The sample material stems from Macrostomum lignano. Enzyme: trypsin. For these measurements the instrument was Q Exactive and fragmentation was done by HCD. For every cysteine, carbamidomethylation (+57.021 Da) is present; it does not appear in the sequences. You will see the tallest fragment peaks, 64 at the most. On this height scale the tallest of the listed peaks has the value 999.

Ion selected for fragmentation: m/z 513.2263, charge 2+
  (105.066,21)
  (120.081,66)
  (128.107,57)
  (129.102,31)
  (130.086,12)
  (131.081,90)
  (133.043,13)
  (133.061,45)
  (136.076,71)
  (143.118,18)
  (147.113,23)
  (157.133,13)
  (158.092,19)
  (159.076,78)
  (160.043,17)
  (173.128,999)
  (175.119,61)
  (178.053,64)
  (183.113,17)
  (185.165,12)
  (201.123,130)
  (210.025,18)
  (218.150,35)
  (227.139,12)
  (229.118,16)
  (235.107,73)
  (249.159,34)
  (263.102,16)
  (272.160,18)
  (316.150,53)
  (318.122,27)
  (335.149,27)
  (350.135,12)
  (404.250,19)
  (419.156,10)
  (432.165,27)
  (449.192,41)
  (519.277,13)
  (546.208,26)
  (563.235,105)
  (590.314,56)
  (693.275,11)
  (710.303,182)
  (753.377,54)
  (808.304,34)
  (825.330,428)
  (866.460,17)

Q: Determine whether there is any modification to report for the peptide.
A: No modification to report.

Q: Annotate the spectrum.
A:
175.119,y1
335.149,y2
449.192,y3
563.235,y4
710.303,y5
825.330,y6
201.123,b2
316.150,b3
158.092,y1-NH3
318.122,y2-NH3
432.165,y3-NH3
546.208,y4-NH3
693.275,y5-NH3
808.304,y6-NH3
183.113,b2-H2O
173.128,a2
229.118,int ID
235.107,int DF-CO
263.102,int DF
120.081,imm(F)
133.043,imm(C(cam))

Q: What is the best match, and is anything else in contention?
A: SIDFNNCR (confidence 0.99)
Probable second peptide in the scan: SALYADSVAK/2 at m/z 512.77, with y1 147.113, b2 159.076, y2 218.150, b3 272.160, y4 404.250, y5 519.277, y6 590.314, y7 753.377, y8 866.460